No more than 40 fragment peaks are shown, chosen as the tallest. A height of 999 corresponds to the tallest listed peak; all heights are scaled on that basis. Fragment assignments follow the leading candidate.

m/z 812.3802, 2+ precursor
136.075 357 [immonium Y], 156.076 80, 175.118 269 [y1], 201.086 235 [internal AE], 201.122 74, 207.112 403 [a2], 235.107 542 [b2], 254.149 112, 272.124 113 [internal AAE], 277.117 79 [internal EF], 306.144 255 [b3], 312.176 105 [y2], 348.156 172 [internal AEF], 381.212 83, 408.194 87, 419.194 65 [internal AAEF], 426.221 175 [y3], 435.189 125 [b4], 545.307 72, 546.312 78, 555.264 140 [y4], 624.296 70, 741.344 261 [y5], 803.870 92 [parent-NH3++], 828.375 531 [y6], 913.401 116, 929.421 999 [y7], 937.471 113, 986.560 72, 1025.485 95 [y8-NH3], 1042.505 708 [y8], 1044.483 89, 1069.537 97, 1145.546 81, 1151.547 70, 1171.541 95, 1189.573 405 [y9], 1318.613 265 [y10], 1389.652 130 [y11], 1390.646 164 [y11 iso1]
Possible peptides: {"YAAEFLTSWENHR": "very high"}
Mods: none | Chemical formula: C74H102N20O22 | Calculated mass: 1622.7478 Da | Precursor mass error: -1.2 ppm | Intensity explained: 83% | From protein: Anoctamin-10 (ANO10, Q9NW15) | Organism: Homo sapiens | Precursor neutral mass: 1622.746 Da | Order not shown by the fragments: Y1-A2

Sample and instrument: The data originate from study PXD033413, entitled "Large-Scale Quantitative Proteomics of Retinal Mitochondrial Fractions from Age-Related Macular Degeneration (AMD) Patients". The sample comes from Homo sapiens. Conditions of this sample: material: retinal pigment epithelium, organelle-enriched fraction; clinical group: early AMD (Minnesota Grading System stage 2). The protease here was trypsin. Instrument of acquisition: Orbitrap Fusion Lumos.